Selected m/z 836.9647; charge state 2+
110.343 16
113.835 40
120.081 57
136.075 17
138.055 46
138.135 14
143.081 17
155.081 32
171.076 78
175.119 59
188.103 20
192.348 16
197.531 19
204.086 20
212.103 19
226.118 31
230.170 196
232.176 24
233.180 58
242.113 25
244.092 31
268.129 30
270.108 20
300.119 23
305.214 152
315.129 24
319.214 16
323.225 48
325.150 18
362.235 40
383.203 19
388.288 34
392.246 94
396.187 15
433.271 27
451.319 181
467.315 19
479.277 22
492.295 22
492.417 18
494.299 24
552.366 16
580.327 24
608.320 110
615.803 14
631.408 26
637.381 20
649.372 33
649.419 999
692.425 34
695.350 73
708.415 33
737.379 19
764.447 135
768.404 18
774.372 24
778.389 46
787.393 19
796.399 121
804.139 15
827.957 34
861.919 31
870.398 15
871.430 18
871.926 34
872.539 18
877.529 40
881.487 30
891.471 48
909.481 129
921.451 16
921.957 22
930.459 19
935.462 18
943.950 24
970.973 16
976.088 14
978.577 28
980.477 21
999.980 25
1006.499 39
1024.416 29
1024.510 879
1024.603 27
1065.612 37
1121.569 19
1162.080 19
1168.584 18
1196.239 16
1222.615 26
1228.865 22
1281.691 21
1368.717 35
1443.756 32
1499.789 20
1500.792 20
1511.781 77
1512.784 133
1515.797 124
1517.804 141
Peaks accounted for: 451.319 y1, 552.366 y2, 649.419 y3, 764.447 y4, 877.529 y5, 978.577 y6, 1065.612 y7, 1281.691 y9, 392.246 b1, 479.277 b2, 608.320 b3, 695.350 b4, 796.399 b5, 909.481 b6, 1024.510 b7, 1121.569 b8, 1222.615 b9, 631.408 y3-18, 778.389 b5-18, 891.471 b6-18, 1006.499 b7-18, 580.327 a3, 768.404 a5, 881.487 a6, 827.957 parent-18(2+), 305.214 intact tag
Likeliest peptide: (tmtpro)-SSESTLDPTK(tmtpro) [confident, 99%]
Error: -1.7 ppm
From protein: Fibrillin-1 (FBN1, P35555)
Location: 833-842

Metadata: Source organism: Homo sapiens. Digest: trypsin. Spectra from Orbitrap Exploris 480, fragmentation method HCD.